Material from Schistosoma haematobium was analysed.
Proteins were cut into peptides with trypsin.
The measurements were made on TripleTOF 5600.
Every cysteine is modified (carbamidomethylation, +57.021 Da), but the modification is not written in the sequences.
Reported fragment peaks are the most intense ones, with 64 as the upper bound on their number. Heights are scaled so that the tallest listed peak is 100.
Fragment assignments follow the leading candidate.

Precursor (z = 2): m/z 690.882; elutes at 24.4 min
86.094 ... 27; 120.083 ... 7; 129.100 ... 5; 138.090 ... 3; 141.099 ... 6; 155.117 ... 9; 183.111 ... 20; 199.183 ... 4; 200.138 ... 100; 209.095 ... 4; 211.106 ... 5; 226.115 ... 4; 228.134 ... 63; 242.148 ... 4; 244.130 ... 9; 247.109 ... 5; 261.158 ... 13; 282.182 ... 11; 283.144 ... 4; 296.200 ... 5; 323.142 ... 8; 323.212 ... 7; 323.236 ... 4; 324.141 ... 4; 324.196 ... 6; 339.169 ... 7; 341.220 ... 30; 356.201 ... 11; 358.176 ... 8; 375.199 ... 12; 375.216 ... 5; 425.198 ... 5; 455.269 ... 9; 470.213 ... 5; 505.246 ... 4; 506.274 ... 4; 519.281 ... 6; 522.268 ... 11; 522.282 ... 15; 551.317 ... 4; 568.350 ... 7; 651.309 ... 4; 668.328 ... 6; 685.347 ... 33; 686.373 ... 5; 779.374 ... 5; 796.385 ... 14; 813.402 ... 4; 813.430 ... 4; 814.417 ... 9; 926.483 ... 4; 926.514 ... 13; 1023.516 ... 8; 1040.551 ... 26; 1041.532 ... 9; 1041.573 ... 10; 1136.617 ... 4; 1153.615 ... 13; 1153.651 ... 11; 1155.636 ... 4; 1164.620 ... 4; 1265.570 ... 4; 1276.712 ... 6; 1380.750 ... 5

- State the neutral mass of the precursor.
  Result 1379.749 Da; calc: (m/z − 1.00728) × 2.

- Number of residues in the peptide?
  Residues: 11.

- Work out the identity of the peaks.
  200.138 = a2, 228.134 = b2, 685.347 = y5, 341.220 = b3, 86.094 = immonium L/I, 1040.551 = y8, 796.385 = y6-NH3, 1153.615 = y9, 261.158 = y2, 375.199 = y3, 522.268 = y4, 356.201 = int(NLQ), 244.130 = y2-NH3, 455.269 = b4, 358.176 = y3-NH3, 1023.516 = y8-NH3, 120.083 = immonium F, 568.350 = b5, 323.212 = b3-H2O, 668.328 = y5-NH3, 324.196 = b3-NH3, 129.100 = y1-H2O, 1380.750 = precursor, 211.106 = b2-NH3, 242.148 = int(LQ), 926.483 = y7, 1136.617 = y9-NH3, 505.246 = y4-NH3, 813.402 = y6, 551.317 = b5-NH3

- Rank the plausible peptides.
  NLINLQYFNNK
Est. probability: 0.99
Close rivals: none in contention

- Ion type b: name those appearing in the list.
  b2, b3, b4 and b5.

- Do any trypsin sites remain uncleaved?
  Missed sites: 0.

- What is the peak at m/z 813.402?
  m/z 813.402 is labelled y6, which refers to the last 6 residues (QYFNNK), charge 1+.

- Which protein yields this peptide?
  C3 and PZP-like, alpha-2-macroglobulin domain containing 8 (A2ML1, A0A6A5D7C2), residues 973 to 983 (other genes whose proteins hold it: 1).